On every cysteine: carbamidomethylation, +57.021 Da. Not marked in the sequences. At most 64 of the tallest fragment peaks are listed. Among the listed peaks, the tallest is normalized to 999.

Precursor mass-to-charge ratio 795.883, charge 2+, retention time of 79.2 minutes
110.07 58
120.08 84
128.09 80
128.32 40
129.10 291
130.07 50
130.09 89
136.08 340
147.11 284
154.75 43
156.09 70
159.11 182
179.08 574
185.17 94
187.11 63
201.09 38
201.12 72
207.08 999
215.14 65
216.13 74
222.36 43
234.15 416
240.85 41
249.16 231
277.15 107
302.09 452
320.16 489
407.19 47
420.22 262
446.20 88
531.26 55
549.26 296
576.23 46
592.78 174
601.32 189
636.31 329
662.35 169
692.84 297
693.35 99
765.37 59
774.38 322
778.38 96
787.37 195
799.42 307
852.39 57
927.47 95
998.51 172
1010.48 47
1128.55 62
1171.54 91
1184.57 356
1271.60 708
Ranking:
1. [Carbamyl]-YLSGEAQHIEWSK (high, 85%)
2. other (very low, 15%)
PTMs: carbamylation on the N-terminus
Calculated mass: 1589.7474 Da
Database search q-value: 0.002
Neutral mass: 1589.751 Da
Stretches of unproven order: G4-E5
Peak annotations:
110.07 58 H immonium
120.08 84 unassigned
128.09 80 unassigned
128.32 40 unassigned
129.10 291 y1-H2O
130.07 50 unassigned
130.09 89 y1-NH3
136.08 340 Y immonium
147.11 284 y1
154.75 43 unassigned
156.09 70 unassigned
159.11 182 unassigned
179.08 574 a1
185.17 94 unassigned
187.11 63 unassigned
201.09 38 int(EA)
201.12 72 int(LS)
207.08 999 b1
215.14 65 unassigned
216.13 74 y2-H2O
222.36 43 unassigned
234.15 416 y2
240.85 41 unassigned
249.16 231 unassigned
277.15 107 unassigned
302.09 452 unassigned
320.16 489 b2
407.19 47 b3
420.22 262 y3
446.20 88 b4-H2O
531.26 55 y4-H2O
549.26 296 y4
576.23 46 unassigned
592.78 174 y10++
601.32 189 unassigned
636.31 329 y11++
662.35 169 y5
692.84 297 y12++
693.35 99 unassigned
765.37 59 unassigned
774.38 322 unassigned
778.38 96 unassigned
787.37 195 prec-NH3++
799.42 307 y6
852.39 57 unassigned
927.47 95 y7
998.51 172 y8
1010.48 47 unassigned
1128.55 62 unassigned
1171.54 91 b10
1184.57 356 y10
1271.60 708 y11

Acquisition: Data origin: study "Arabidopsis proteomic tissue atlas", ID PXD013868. This one is from Arabidopsis thaliana. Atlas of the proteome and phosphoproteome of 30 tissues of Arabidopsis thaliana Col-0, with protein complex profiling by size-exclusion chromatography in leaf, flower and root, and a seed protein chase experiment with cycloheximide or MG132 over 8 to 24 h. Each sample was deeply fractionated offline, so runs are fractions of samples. Conditions of this sample: strain: Columbia-0; genotype: wild type. Protease used: trypsin. Fragmentation was carried out by HCD, with Q Exactive HF as the instrument.